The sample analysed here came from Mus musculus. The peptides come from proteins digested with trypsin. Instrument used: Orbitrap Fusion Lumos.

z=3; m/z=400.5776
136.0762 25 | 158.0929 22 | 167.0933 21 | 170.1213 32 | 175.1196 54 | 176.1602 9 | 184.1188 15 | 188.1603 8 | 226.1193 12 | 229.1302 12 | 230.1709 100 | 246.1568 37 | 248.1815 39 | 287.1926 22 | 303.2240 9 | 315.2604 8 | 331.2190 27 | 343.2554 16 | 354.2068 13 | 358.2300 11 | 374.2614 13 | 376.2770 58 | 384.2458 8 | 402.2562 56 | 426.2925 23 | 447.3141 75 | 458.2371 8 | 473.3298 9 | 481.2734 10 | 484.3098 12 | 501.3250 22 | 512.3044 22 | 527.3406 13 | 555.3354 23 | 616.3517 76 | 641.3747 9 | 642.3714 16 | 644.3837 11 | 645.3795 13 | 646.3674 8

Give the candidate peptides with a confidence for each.
(tmt)-TAVDHAK(tmt)
Match probability: 0.99

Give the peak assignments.
230.1709 [tag ion]; 616.3517 [b4]; 447.3141 [y2]; 376.2770 [y1]; 402.2562 [b2]; 331.2190 [b1]; 501.3250 [b3]; 374.2614 [a2]; 473.3298 [a3]; 303.2240 [a1]; 384.2458 [b2-H2O]